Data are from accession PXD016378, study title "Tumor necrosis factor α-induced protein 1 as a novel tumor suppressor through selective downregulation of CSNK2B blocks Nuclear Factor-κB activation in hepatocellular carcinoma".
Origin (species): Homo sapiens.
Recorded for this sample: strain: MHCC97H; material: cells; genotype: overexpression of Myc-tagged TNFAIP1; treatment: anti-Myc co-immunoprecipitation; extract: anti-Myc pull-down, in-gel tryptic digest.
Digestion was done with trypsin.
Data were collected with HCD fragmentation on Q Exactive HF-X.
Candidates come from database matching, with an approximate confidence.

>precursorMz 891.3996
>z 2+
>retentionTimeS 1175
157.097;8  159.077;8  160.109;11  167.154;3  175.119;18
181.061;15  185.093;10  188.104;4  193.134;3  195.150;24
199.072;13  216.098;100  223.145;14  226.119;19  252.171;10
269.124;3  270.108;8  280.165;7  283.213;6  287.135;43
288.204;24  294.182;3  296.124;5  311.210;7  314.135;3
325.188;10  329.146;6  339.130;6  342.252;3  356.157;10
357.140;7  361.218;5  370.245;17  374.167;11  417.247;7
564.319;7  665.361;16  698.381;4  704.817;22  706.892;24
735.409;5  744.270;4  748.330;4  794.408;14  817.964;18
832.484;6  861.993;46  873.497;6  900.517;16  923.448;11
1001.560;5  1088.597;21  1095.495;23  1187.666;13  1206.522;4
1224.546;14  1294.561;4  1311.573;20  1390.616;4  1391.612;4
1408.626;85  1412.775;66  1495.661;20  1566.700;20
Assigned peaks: y_1 (175.119) | y_2 (288.204) | y_3 (417.247) | y_4 (564.319) | y_5 (665.361) | y_6 (794.408) | y_7 (923.448) | y_8 (1095.495) | y_9 (1224.546) | y_10 (1311.573) | y_11 (1408.626) | y_11²⁺ (704.817) | y_12 (1495.661) | y_12²⁺ (748.330) | y_13 (1566.700) | b_2 (216.098) | b_3 (287.135) | b_4 (374.167) | y_9-H2O (1206.522) | y_11-H2O (1390.616) | y_11-NH3 (1391.612) | b_2-NH3 (199.072) | b_3-H2O (269.124) | b_3-NH3 (270.108) | b_4-H2O (356.157) | b_4-NH3 (357.140) | a_2 (188.104) | int(SP-CO) (157.097) | int(AS) (159.077) | int(SP) (185.093) | int(PSE-H2O) (296.124) | int(PSE) (314.135) | int(PSED[+57.0215]EE) (744.270)
Peptide call: SQASPSED[+57.0215]EETFELR
Confidence: fairly high, 90%
Formula: C73H112N20O32
Monoisotopic mass: 1780.7752 Da
Precursor error: +5.3 ppm
Explained intensity: 58%